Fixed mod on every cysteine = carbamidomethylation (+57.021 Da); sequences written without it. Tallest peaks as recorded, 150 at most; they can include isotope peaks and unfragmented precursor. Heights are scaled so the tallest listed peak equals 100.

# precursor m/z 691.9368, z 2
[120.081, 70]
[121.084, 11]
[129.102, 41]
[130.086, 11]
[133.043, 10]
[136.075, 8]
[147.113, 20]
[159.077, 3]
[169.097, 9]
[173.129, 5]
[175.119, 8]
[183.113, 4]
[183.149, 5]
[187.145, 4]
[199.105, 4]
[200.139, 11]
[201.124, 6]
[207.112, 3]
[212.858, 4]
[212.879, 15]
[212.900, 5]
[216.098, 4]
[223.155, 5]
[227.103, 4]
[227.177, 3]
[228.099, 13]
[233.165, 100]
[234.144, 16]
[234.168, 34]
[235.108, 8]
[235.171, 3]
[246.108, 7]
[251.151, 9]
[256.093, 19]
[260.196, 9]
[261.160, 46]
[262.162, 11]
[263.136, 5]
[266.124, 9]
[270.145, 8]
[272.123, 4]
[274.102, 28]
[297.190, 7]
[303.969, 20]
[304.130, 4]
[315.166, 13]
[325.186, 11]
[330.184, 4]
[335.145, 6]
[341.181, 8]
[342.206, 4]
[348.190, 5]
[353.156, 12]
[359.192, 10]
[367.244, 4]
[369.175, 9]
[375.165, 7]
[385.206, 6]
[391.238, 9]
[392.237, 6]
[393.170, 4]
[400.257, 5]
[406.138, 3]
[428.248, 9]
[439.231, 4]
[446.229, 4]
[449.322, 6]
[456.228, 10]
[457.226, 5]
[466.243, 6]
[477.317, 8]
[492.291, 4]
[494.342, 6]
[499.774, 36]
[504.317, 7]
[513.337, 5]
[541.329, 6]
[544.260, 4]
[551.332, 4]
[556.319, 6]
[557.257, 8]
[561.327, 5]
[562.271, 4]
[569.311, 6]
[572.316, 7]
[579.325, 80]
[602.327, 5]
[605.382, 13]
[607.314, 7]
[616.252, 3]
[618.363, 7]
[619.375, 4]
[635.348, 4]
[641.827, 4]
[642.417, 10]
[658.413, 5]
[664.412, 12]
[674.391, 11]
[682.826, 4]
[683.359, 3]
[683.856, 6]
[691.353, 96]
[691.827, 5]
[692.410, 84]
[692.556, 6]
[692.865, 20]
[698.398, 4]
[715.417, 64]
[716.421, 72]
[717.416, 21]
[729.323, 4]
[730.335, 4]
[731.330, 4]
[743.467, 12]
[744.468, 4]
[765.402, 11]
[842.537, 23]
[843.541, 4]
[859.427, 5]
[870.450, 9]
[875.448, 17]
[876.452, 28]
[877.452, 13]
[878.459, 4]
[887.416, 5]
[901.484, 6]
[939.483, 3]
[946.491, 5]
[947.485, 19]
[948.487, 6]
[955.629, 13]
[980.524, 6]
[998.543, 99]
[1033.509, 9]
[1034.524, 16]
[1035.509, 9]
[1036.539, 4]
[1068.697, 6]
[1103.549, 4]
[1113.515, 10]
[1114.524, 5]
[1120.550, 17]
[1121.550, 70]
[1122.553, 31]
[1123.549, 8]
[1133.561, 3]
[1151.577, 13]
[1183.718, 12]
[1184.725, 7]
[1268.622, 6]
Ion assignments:
y1: 147.113
y2: 260.196
y6: 642.417
y7: 743.467
y8: 842.537
y9: 955.629
y10: 1068.697
y11: 1183.718
b2: 200.139
b3: 315.166
b4: 428.248
b5: 541.329
y1-H2O: 129.102
y1-NH3: 130.086
b2-NH3: 183.113
a4: 400.257
a5: 513.337
y7 iso1: 744.468
y8 iso1: 843.541
y11 iso1: 1184.725
Peptide: AKDLIVTPATILK
Match probability: 90%
Formula: C64H115N15O18
Error: +3.3 ppm
Intensity explained: 11%
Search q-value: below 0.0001
Protein: Branched-chain-amino-acid aminotransferase, cytosolic (BCAT1, P54687)
Position in protein: 27-39
Measured neutral mass: 1381.859 Da

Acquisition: Derived from Homo sapiens. Recorded for this sample: strain: RD cell line; EV-A71 strain H; material: cells; medium: DMEM with 2% FBS; treatment: EV-A71 infection + vehicle (PBS); dose: MOI 0.01; time: 24 h. The peptides come from proteins digested with trypsin. Fragmentation: HCD; instrument: Q Exactive HF.